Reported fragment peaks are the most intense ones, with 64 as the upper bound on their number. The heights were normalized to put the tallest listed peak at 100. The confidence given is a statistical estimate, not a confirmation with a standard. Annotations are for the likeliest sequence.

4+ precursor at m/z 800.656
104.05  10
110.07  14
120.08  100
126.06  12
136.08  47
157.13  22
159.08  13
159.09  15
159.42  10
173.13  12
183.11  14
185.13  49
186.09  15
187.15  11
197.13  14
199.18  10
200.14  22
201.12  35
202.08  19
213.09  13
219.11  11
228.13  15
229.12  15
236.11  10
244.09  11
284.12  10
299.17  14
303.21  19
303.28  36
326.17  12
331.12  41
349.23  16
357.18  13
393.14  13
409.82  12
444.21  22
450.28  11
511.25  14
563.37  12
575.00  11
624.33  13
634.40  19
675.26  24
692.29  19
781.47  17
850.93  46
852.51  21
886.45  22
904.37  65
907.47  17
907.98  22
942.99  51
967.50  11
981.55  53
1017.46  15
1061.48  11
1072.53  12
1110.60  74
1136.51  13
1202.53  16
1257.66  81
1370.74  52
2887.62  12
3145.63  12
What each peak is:
mz,ion
120.08,imm F
136.08,imm Y
157.13,internal IA-CO
185.13,internal IA
186.09,internal AN
200.14,internal NI-CO
201.12,a2
202.08,internal SN
213.09,internal PD
219.11,internal AF
228.13,internal NI
229.12,b2
244.09,internal NE
284.12,internal DAP
299.17,internal IAN
303.21,y2
326.17,internal PDI
331.12,internal SNE
357.18,internal NEL
393.14,internal DNY
444.21,internal ISNE
450.28,y3
511.25,internal PDIAN
563.37,y4
624.33,internal PDIANI
634.40,y5
675.26,b6-NH3
692.29,b6
781.47,y6
850.93,y14++
852.51,y7
904.37,b8
907.47,y15++
907.98,y15++ isotope
942.99,y16++
981.55,y8
1017.46,b9
1110.60,y9
1202.53,b11
1257.66,y10
1370.74,y11
Sequences that fit:
1) LDNYDAPDIANIAISNELFEEAFAIFRK (99%)
Elemental formula: C146H219N35O46

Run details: In terms of species, the sample is from Homo sapiens. Sample details: strain: HEK293; material: cells; extract: total proteome; method: SILAC labelling; fraction: 10. The digesting enzyme was trypsin. Fragmentation mode: HCD.